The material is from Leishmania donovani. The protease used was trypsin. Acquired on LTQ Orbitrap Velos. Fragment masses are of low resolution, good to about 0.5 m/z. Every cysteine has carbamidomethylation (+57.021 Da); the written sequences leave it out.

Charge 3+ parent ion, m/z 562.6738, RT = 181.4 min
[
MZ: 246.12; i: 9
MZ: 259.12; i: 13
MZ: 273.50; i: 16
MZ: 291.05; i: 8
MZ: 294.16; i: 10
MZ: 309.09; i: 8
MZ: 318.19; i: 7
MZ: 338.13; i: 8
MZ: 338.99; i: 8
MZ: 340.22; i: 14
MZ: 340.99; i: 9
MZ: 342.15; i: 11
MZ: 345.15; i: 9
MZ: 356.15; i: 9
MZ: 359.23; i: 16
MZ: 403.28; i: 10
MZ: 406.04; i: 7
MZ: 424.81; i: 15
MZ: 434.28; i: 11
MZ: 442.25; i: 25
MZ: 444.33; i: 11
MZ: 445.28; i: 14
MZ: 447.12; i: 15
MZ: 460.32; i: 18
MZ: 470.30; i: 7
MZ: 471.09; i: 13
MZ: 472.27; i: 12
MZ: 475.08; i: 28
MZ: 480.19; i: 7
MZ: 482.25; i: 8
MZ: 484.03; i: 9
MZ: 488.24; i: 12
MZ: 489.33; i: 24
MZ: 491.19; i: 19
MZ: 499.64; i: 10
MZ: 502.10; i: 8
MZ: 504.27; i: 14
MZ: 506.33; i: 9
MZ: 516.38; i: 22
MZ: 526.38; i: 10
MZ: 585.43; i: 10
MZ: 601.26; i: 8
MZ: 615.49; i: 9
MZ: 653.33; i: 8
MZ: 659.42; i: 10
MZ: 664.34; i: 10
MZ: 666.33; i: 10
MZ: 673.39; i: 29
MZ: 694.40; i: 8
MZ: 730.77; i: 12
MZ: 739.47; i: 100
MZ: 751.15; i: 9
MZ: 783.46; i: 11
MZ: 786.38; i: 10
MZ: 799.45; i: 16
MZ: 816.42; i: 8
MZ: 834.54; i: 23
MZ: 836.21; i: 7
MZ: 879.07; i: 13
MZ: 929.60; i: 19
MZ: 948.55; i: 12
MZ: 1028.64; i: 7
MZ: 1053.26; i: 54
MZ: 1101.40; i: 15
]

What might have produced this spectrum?
STIGFASGILPGLLLAR, 99%

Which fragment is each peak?
246.12 y2
342.15 y3-NH3 or b4-NH3
359.23 y3 or b4
472.27 y4
488.24 b5-H2O
506.33 b5
585.43 y5
664.34 b7 or b14(2+)
739.47 y7
816.42 b9-H2O

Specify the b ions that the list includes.
b5.